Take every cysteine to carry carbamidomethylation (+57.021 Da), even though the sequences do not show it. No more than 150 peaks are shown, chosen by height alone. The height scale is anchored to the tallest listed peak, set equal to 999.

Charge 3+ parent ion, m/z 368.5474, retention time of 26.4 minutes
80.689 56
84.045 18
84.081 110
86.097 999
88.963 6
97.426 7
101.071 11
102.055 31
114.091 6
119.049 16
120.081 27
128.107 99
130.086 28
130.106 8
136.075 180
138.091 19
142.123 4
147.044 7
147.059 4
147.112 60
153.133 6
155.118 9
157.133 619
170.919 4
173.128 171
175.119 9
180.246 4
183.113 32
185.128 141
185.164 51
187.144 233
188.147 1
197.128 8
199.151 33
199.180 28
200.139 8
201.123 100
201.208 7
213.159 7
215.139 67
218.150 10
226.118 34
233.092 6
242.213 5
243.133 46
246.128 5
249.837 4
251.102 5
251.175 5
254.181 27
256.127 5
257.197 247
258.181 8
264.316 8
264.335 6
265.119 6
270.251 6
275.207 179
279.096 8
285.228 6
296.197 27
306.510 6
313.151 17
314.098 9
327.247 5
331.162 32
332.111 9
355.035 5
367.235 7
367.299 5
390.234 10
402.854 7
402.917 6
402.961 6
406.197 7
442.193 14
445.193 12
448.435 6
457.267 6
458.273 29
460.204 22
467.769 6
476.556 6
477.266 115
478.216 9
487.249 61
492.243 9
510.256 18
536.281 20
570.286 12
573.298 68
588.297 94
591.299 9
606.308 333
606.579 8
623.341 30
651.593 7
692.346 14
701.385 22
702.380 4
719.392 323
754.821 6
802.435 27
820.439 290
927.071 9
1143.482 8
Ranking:
1. AIVTIESDKK 99%
Modified residues: none | Explained intensity: 80% | Cleavages seen: 8 of 9 | Order not fixed by the main ion series: A1-I2
Ions assigned: 86.097 [Imm-L/I] | 157.133 [a2] | 606.308 [y5] | 719.392 [y6] | 820.439 [y7] | 257.197 [y2-18] | 187.144 [internal TI-28] | 275.207 [y2] | 173.128 [internal VT-28] | 185.128 [b2] | 477.266 [y4] | 84.081 [Imm-K-17] | 201.123 [internal VT] | 588.297 [y5-18] | 215.139 [internal TI] | 147.112 [y1] | 185.164 [internal IV-28] | 243.133 [internal IE] | 331.162 [internal SDK] | 183.113 [internal VT-18] | 102.055 [Imm-E] | 130.086 [y1-17] | 802.435 [y7-18] | 460.204 [internal ESDK] | 701.385 [y6-18] | 84.045 [Imm-E-18] | 313.151 [internal SDK-18] | 445.193 [internal IESD] | 390.234 [y3] | 314.098 [internal ESD-18] | 332.111 [internal ESD] | 258.181 [y2-17] | 197.128 [internal TI-18] | 213.159 [internal IV] | 188.147 [internal TI-28 13C]

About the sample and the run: Organism of origin: Schistosoma mansoni. Recorded for this sample: material: esophageal fragment of adult worm; time: adult, 45 days after mouse infection. Protease used: trypsin. Measured on Q Exactive HF.